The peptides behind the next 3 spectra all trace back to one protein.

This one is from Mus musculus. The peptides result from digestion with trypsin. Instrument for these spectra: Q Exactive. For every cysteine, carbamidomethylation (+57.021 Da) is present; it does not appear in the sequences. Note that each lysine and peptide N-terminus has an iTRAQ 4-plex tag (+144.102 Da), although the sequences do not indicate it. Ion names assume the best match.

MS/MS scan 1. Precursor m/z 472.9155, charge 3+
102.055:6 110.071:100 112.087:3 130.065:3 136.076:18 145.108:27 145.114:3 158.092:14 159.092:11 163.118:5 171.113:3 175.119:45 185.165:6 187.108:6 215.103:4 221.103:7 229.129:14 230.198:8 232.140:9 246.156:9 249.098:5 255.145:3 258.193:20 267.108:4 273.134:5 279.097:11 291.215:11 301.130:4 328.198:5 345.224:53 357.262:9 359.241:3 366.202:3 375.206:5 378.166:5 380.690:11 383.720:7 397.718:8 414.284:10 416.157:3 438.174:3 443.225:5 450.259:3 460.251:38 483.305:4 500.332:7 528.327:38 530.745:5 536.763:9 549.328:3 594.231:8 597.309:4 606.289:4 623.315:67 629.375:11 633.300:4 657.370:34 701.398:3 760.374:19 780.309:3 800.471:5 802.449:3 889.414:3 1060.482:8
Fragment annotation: y1 +R = 175.119; y2 +A = 246.156; y3 +V = 345.224; y4 +D = 460.251; y5 +Y = 623.315; y6 +H = 760.374; y6(2+) = 380.690; y7 +E = 889.414; y9 +GN = 1060.482; y9(2+) = 530.745; b1 +I = 258.193; b2 +V = 357.262; b3 +G = 414.284; b4 +N = 528.327; b5 +E = 657.370; b6(2+) +H = 397.718; b8(2+) +YD = 536.763; y1-NH3 = 158.092; y2-NH3 = 229.129; y3-NH3 = 328.198; y4-NH3 = 443.225; y5-NH3 = 606.289; a1 = 230.198; a4 = 500.332; a5 = 629.375; internal VA = 171.113; internal DV-CO = 187.108; internal DV = 215.103; internal EH-H2O = 249.098; internal EH = 267.108; internal HY-CO = 273.134; internal YD = 279.097; internal HY = 301.130; internal YDV = 378.166; internal HYD = 416.157; internal GNEH = 438.174; immonium E = 102.055; immonium H = 110.071; immonium R-NH3 = 112.087; immonium Y = 136.076; cleaved tag = 145.108
Peptide: IVGNEHYDVAR (confidence 0.99)

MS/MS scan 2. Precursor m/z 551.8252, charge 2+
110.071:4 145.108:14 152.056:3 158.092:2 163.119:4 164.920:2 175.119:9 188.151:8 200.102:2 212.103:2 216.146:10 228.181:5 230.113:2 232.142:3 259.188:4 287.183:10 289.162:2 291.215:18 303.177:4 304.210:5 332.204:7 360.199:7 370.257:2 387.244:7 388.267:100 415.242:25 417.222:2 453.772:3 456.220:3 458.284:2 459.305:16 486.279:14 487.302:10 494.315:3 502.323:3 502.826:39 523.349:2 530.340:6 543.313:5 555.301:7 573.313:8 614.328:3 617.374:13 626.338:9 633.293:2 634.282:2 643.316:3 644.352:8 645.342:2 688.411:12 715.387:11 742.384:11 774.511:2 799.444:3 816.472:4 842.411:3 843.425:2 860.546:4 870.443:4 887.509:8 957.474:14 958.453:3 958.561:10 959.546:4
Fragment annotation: y1 +K = 291.215; y2 +P = 388.267; y3 +A = 459.305; y4 +A = 530.340; y5 +S = 617.374; y6 +A = 688.411; y7 +Q = 816.472; y8 +A = 887.509; b1 +A = 216.146; b2 +A = 287.183; b3 +Q = 415.242; b4 +A = 486.279; b5 +S = 573.313; b6 +A = 644.352; b7 +A = 715.387; y2-H2O = 370.257; y7-NH3 = 799.444; b5-H2O = 555.301; b6-H2O = 626.338; a1 = 188.151; a2 = 259.188; a3 = 387.244; a4 = 458.284; precursor-NH3(2+) = 543.313; internal AQ = 200.102; internal ASA-H2O = 212.103; internal ASA = 230.113; cleaved tag = 145.108
Peptide: AAQASAAPK (confidence 0.99)

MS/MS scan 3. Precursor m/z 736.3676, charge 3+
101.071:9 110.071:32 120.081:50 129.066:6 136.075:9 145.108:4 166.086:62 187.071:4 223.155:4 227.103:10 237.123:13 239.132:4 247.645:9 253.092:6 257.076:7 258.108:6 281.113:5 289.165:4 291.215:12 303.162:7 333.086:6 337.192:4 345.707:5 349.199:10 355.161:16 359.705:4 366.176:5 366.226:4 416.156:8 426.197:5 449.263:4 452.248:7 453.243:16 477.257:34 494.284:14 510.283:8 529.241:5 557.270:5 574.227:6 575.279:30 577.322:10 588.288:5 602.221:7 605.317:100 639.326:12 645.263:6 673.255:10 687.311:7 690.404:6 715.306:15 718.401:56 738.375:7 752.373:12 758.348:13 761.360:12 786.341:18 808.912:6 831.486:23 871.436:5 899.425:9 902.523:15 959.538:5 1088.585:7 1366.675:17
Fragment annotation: y1 +F = 166.086; y2 +A = 237.123; b2 +GF = 349.199; b3 +Q = 477.257; b4 +Q = 605.317; b5 +I = 718.401; b6 +L = 831.486; b7 +A = 902.523; b8 +G = 959.538; b9 +E = 1088.585; b11 +YD = 1366.675; b12(2+) +H = 752.373; b13(2+) +L = 808.912; b4-NH3 = 588.288; a3 = 449.263; a4 = 577.322; a5 = 690.404; internal AG = 129.066; internal GE = 187.071; internal PE = 227.103; internal DH = 253.092; internal EQ = 258.108; internal PEQ = 355.161; internal DHL = 366.176; internal YDH = 416.156; internal PEQA = 426.197; internal YDHL = 529.241; immonium Q = 101.071; immonium H = 110.071; immonium F = 120.081; immonium Y = 136.075; cleaved tag = 145.108
Peptide: GFQQILAGEYDHLPEQAF (confidence 0.99)

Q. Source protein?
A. ATP synthase F(1) complex catalytic subunit beta, mitochondrial (Atp5f1b, P56480).

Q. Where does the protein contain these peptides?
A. AAQASAAPK (47-55), IVGNEHYDVAR (412-422), GFQQILAGEYDHLPEQAF (490-507).

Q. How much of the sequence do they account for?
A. 38 of 529 residues (7%).